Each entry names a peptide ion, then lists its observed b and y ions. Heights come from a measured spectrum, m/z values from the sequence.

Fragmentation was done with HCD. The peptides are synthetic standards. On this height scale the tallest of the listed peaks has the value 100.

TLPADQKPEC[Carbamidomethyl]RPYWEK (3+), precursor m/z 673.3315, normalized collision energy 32
147.1128: 12 "y1"
215.1390: 19 "b2"
276.1554: 5 "y2"
462.2347: 3 "y3"
519.7449: 11 "y7^2"
625.2980: 1 "y4"
632.7926: 22 "y9^2"
696.8401: 12 "y10^2"
697.3483: 8 "b12^2"
722.3508: 4 "y5"
760.8694: 17 "y11^2"
818.3828: 28 "y12^2"
853.9014: 29 "y13^2"
878.4519: 1 "y6"
902.4278: 100 "y14^2"
1038.4825: 5 "y7"
1167.5251: 2 "y8"
1264.5779: 43 "y9"
1392.6729: 4 "y10"
1393.6892: 3 "b12"

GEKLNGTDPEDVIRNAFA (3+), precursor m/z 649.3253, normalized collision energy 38
187.0713: 21 "b2"
237.1234: 47 "y2"
315.1663: 17 "b3"
428.2504: 63 "b4"
542.2933: 25 "b5"
566.2933: 11 "y10^2"
578.3045: 43 "y5"
599.3148: 16 "b6"
691.3886: 81 "y6"
700.3624: 13 "b7"
790.4570: 48 "y7"
815.3893: 76 "b8"
816.4048: 26 "y15^2"
819.9077: 18 "b15^2"
855.4263: 10 "b16^2"
905.4839: 100 "y8"
1034.5265: 31 "y9"
1131.5793: 23 "y10"
1156.5117: 12 "b11"

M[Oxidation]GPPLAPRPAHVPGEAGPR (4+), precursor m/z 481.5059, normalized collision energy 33
175.1190: 7 "y1"
205.0641: 7 "b2"
272.1717: 3 "y2"
302.1169: 2 "b3"
329.1932: 8 "y3"
342.1772: 99 "y7^2"
381.2027: 3 "b11^3"
391.7114: 5 "y8^2"
400.2303: 24 "y4"
502.7709: 14 "b10^2"
512.2537: 3 "b5"
529.2729: 16 "y5"
541.3022: 10 "y16^3"
571.3004: 23 "b11^2"
573.6531: 7 "y17^3"
586.2944: 59 "y6"
620.8346: 4 "b12^2"
670.8627: 9 "y13^2"
683.3471: 100 "y7"
706.3813: 12 "y14^2"
762.9233: 10 "y15^2"
811.4497: 33 "y16^2"
1004.5346: 12 "b10"

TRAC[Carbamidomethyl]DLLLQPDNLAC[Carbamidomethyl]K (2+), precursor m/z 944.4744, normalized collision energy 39
147.1128: 61 "y1"
307.1435: 82 "y2"
378.1806: 24 "y3"
604.2508: 100 "b5"
717.3348: 42 "b6"
817.3873: 31 "y7"
830.4189: 74 "b7"
943.5030: 70 "b8"
1071.5615: 96 "b9"
1283.6412: 36 "b11"
1397.6842: 24 "b12"

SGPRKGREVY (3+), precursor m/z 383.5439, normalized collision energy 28
145.0608: 14 "b2"
182.0812: 38 "y1"
434.7410: 33 "b8^2"
484.2752: 37 "b9^2"
502.7854: 100 "y8^2"
531.2961: 86 "y9^2"
566.2933: 3 "y4"
583.3311: 7 "b6"
623.3148: 6 "y5"
751.4097: 3 "y6"

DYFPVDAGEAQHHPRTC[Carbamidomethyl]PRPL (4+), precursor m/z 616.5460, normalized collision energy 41
132.1019: 5 "y1"
229.1547: 17 "y2"
279.0975: 44 "b2"
482.3085: 6 "y4"
498.7740: 31 "y8^2"
552.6110: 8 "y14^3"
567.3035: 25 "y9^2"
576.2900: 10 "y15^3"
614.6323: 11 "y16^3"
635.8329: 21 "y10^2"
642.3392: 7 "y5"
647.6551: 6 "y17^3"
680.0060: 6 "y18^3"
699.8622: 15 "y11^2"
735.3808: 41 "y12^2"
743.3868: 7 "y6"
799.9020: 13 "y13^2"
828.4128: 46 "y14^2"
863.9313: 69 "y15^2"
921.4448: 100 "y16^2"
970.9790: 33 "y17^2"
996.5408: 9 "y8"

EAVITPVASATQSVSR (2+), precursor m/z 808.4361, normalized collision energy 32
175.1190: 3 "y1"
201.0870: 24 "b2"
262.1510: 2 "y2"
300.1554: 32 "b3"
361.2194: 1 "y3"
413.2395: 5 "b4"
448.2514: 2 "y4"
514.2871: 6 "b5"
551.7962: 16 "y11^2"
576.3100: 2 "y5"
602.3200: 5 "y12^2"
677.3577: 4 "y6"
748.3948: 7 "y7"
835.4268: 14 "y8"
906.4639: 16 "y9"
1005.5323: 6 "y10"
1102.5851: 100 "y11"
1203.6328: 34 "y12"
1316.7168: 10 "y13"

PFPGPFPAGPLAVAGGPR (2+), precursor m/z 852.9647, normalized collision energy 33
175.1190: 6 "y1"
245.1284: 28 "b2"
272.1717: 3 "y2"
342.1812: 2 "b3"
386.2146: 5 "y4"
399.2027: 35 "b4"
457.2518: 6 "y5"
496.2554: 4 "b5"
531.8063: 35 "y12^2"
556.3202: 4 "y6"
605.3406: 5 "y13^2"
627.3573: 4 "y7"
643.3239: 4 "b6"
653.8669: 7 "y14^2"
682.3777: 9 "y15^2"
730.9041: 100 "y16^2"
804.4383: 14 "y17^2"
837.4941: 14 "y9"
894.5156: 19 "y10"
965.5527: 11 "y11"
1062.6055: 82 "y12"
1209.6738: 6 "y13"
1306.7267: 12 "y14"
1363.7480: 10 "y15"
1460.8009: 9 "y16"

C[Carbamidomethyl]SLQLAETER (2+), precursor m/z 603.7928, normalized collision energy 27
175.1190: 8 "y1"
248.0699: 45 "b2"
304.1616: 4 "y2"
361.1540: 34 "b3"
405.2092: 19 "y3"
423.7194: 3 "y7^2"
480.2614: 5 "y8^2"
489.2126: 27 "b4"
534.2518: 33 "y4"
602.2966: 12 "b5"
605.2889: 100 "y5"
673.3338: 4 "b6"
718.3730: 100 "y6"
802.3763: 2 "b7"
846.4316: 78 "y7"
959.5156: 50 "y8"
1046.5476: 14 "y9"

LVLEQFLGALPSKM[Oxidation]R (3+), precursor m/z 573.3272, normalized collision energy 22
175.1190: 1 "y1"
213.1598: 31 "b2"
317.6707: 2 "y5^2"
326.2438: 4 "b3"
374.2127: 1 "y6^2"
438.2420: 2 "y8^2"
455.2864: 2 "b4"
494.7841: 2 "y9^2"
568.3182: 7 "y10^2"
583.3450: 1 "b5"
632.3475: 11 "y11^2"
634.3341: 3 "y5"
696.8688: 19 "y12^2"
747.4182: 1 "y6"
753.4109: 100 "y13^2"
802.9451: 7 "y14^2"
875.4767: 1 "y8"
971.5560: 1 "b9"

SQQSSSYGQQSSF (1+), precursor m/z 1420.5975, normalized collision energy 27
216.0979: 45 "b2"
344.1565: 48 "b3"
431.1885: 32 "b4"
468.2089: 46 "y4"
518.2205: 20 "b5"
596.2675: 29 "y5"
605.2526: 28 "b6"
653.2889: 52 "y6"
768.3159: 63 "b7"
816.3522: 95 "y7"
825.3373: 59 "b8"
903.3843: 60 "y8"
953.3959: 77 "b9"
990.4163: 39 "y9"
1077.4484: 45 "y10"
1081.4545: 100 "b10"
1168.4866: 36 "b11"
1205.5070: 44 "y11"
1255.5186: 23 "b12"

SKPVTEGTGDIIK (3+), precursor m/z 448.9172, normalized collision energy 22
147.1128: 23 "y1"
216.1343: 46 "b2"
257.1552: 13 "b5^2"
260.1969: 9 "y2"
321.6765: 9 "b6^2"
323.6921: 20 "y6^2"
352.2029: 10 "y7^2"
373.2809: 4 "y3"
412.2554: 17 "b4"
488.3079: 10 "y4"
513.3031: 23 "b5"
545.3293: 67 "y5"
565.3086: 28 "y11^2"
629.3561: 4 "y12^2"
642.3457: 14 "b6"
646.3770: 31 "y6"
699.3672: 13 "b7"
703.3985: 100 "y7"
832.4411: 26 "y8"
933.4888: 3 "y9"